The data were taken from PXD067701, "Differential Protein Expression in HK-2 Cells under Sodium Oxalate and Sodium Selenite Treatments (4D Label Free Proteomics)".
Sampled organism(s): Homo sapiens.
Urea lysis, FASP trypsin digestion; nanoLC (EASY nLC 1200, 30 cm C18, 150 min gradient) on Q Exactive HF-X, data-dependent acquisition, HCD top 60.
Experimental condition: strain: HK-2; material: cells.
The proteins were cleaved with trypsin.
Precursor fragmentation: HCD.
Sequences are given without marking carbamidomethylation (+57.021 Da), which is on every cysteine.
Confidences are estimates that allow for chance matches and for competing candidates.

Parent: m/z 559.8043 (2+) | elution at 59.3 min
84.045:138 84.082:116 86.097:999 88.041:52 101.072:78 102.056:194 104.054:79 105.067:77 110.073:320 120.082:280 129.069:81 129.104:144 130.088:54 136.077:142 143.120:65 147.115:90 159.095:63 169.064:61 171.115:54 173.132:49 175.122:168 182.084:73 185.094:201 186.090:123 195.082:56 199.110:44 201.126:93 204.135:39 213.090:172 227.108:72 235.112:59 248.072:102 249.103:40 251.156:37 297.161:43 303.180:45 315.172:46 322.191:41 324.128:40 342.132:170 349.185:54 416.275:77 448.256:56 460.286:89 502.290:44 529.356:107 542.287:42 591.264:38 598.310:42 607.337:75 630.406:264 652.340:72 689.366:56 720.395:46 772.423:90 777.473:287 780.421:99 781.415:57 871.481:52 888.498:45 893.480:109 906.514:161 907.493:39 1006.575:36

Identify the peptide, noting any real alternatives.
DPEFTLLQR
Confidence in the match: high
Also possible: none close

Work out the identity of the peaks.
84.05: imm(E-18)
86.10: imm(L/I)
88.04: a1
101.07: imm(Q)
102.06: imm(E)
120.08: imm(F)
175.12: y1
185.09: a2
195.08: b2-18
213.09: b2
303.18: y2
324.13: b3-18
342.13: b3
502.29: y8^2
529.36: y4
630.41: y5
777.47: y6
888.50: y7-18
906.51: y7